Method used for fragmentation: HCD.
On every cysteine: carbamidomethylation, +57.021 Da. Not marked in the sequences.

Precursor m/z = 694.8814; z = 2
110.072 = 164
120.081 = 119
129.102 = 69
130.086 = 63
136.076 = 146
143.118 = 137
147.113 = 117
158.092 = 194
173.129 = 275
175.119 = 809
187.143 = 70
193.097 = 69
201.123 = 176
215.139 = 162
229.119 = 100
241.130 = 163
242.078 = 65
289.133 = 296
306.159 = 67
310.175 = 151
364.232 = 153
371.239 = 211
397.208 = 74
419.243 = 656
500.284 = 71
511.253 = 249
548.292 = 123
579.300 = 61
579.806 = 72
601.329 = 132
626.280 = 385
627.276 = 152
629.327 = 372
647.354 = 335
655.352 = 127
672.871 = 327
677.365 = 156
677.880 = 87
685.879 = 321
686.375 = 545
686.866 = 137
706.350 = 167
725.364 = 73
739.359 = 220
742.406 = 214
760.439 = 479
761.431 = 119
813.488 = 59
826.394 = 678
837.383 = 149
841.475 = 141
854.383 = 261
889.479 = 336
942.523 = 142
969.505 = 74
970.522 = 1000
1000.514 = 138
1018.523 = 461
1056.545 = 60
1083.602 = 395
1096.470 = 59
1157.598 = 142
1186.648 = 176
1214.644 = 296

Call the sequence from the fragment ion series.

In neutral form, the 2+ precursor at m/z 694.8814 has a mass of 1387.748 Da.

y ladder, starting at 19.018 for water plus a proton, read from the C-terminus:
y1 175.119: +156.101 = R
y2 306.159: +131.040 = M
y3 419.243: +113.084 = L/I
y4 548.292: +129.049 = E
y5 647.354: +99.062 = V
y6 760.439: +113.085 = L/I
y7 889.479: +129.040 = E
y8 1018.523: +129.044 = E
Subtracting the last y ion from MH+: 370.23 = an unresolved gap

b ladder as read from the N-terminus, with a proton (1.007) as the base:
b2 215.139: +214.132 = a gap consistent with L/I + T
b3 371.239: +156.100 = R
b4 500.284: +129.045 = E
b5 629.327: +129.043 = E
b6 742.406: +113.079 = L/I
b7 841.475: +99.069 = V
b8 970.522: +129.047 = E
b9 1083.602: +113.080 = L/I
b10 1214.644: +131.042 = M
The gap from the last b ion to the whole peptide (MH+, less water) is 156.10, which corresponds to R

Reading, N- to C-terminus: [214.132 Da]REELVELMR (unresolved stretches are given as masses). Read L as L or I.

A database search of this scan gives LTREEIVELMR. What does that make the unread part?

The gap of 214.132 is LT, calculated 214.132.
Its calculated mass is 1387.749 Da, and the precursor gives 1387.748.

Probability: 99%
Annotation: 158.092 = y1-NH3, 175.119 = y1, 187.143 = a2, 201.123 = VE-CO internal, 215.139 = b2, 229.119 = VE internal, 289.133 = y2-NH3, 306.159 = y2, 371.239 = b3, 419.243 = y3, 500.284 = b4, 548.292 = y4, 579.300 = y9-NH3(2+), 579.806 = y9-NH3(2+) 13C, 601.329 = a5, 629.327 = b5, 647.354 = y5, 685.879 = precursor-H2O(2+), 686.375 = precursor-NH3(2+), 742.406 = b6, 760.439 = y6, 813.488 = a7, 841.475 = b7, 889.479 = y7, 942.523 = a8, 970.522 = b8, 1000.514 = y8-H2O, 1018.523 = y8, 1083.602 = b9, 1157.598 = y9-NH3, 1186.648 = a10, 1214.644 = b10